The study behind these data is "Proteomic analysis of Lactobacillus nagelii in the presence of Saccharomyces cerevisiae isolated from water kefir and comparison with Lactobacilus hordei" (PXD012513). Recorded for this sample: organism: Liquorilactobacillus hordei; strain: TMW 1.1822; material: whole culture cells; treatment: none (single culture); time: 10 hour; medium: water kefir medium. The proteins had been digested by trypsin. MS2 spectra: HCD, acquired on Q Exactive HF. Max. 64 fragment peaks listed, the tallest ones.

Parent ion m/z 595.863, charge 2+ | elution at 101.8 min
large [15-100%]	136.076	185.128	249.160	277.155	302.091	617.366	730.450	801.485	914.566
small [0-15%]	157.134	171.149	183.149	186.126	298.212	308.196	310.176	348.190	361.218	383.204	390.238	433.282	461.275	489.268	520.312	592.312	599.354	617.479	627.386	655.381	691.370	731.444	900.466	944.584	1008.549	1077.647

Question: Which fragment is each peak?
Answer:
m/z 310.176: y2 +YK
m/z 520.312: y4 +PL
m/z 617.366: y5 +P
m/z 730.450: y6 +L
m/z 801.485: y7 +A
m/z 914.566: y8 +I
m/z 277.155: b2 +IY
m/z 390.238: b3 +I
m/z 461.275: b4 +A
m/z 249.160: a2
m/z 433.282: a4
m/z 157.134: IA-CO internal
m/z 185.128: IA internal
m/z 298.212: IAL internal
m/z 308.196: LPP internal
m/z 348.190: YIA internal
m/z 136.076: immonium Y

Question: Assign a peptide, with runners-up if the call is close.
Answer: IYIALPPLYK
Est. probability: 0.99

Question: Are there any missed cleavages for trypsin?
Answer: None present.

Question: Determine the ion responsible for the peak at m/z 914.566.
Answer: The peak at m/z 914.566 is y8: the last 8 residues (IALPPLYK), charge 1+.